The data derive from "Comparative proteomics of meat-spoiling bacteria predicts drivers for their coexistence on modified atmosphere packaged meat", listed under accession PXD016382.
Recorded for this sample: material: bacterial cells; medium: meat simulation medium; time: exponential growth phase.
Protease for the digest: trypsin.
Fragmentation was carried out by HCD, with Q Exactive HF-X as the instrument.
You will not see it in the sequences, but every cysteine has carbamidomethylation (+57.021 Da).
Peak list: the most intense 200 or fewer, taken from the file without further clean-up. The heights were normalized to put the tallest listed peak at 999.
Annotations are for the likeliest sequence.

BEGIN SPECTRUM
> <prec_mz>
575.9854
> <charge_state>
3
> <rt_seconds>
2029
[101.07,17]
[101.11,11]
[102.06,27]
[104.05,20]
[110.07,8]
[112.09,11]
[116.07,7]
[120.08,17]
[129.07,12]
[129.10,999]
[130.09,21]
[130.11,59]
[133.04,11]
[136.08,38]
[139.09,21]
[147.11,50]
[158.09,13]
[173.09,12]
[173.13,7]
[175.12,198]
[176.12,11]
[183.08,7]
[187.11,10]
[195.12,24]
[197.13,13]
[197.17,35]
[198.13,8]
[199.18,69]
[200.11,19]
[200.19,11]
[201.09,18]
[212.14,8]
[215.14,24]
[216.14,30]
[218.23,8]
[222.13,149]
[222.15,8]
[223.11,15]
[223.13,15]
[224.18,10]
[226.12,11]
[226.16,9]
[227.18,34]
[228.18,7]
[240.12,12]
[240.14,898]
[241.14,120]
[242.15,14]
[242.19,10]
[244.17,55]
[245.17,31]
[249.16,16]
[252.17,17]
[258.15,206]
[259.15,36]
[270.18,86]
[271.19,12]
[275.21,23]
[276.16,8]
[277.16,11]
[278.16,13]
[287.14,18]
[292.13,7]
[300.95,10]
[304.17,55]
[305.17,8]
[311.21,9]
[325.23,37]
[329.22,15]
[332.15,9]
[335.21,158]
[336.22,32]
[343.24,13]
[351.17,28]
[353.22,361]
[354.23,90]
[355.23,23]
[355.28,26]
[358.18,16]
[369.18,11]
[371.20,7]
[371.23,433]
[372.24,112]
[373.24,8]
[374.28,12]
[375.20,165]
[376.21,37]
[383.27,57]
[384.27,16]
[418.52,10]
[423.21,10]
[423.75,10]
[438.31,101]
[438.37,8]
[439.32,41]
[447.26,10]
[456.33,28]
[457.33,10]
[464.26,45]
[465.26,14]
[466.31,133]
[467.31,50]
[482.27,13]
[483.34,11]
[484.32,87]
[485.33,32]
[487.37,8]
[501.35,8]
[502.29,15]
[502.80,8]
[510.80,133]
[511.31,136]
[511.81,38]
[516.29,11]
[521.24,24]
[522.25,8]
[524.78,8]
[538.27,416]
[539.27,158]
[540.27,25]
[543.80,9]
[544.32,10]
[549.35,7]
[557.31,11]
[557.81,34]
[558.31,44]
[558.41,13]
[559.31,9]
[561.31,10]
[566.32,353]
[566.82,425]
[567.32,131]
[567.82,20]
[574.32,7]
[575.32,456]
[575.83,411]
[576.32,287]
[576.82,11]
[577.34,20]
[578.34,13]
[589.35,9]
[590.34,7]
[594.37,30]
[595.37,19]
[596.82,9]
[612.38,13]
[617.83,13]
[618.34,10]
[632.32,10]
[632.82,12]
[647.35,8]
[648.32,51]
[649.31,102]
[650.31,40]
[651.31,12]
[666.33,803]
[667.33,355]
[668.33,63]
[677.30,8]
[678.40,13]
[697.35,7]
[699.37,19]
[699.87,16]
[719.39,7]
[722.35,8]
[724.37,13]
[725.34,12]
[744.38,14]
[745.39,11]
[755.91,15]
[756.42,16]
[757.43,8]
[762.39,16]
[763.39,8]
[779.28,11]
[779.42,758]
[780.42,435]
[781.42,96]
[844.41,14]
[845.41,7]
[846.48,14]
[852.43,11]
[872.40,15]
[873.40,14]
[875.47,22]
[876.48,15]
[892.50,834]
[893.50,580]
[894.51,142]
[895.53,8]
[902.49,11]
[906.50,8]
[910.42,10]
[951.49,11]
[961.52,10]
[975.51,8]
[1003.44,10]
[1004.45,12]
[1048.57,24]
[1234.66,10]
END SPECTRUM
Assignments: y1 147.11, y2 275.21, y3 374.28, y4 487.37, y5 558.41, y7++ 423.75, y8 961.52, y9 1048.57, y9++ 524.78, y10++ 574.32, y11 1234.66, y11++ 617.83, y12++ 699.37, y13++ 755.91, b2 216.14, b3 329.22, b6 678.40, y1-H2O 129.10, y1-NH3 130.09, b2-H2O 198.13, b3-H2O 311.21, b5-H2O 561.31, imm(Q) 101.07, imm(K) 101.11, imm(C(cam)) 133.04, imm(Y) 136.08, y1-H2O M+1 130.11, y11++ M+1 618.34, y12++ M+1 699.87, y13++ M+1 756.42
Leading candidate: SKLYSVSDCQAIVKK
Estimated confidence: 0.90
Modified residues: only the fixed ones; Intensity explained: 11%; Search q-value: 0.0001
Likely co-fragmented peptide: EKLIQYAER [z=2] - y1 175.12, b2 258.15, y2 304.17, b3 371.23, y3 375.20, b4 484.32, y4 538.27, b5 612.38, y5 666.33, y6 779.42, b7 846.48, y7 892.50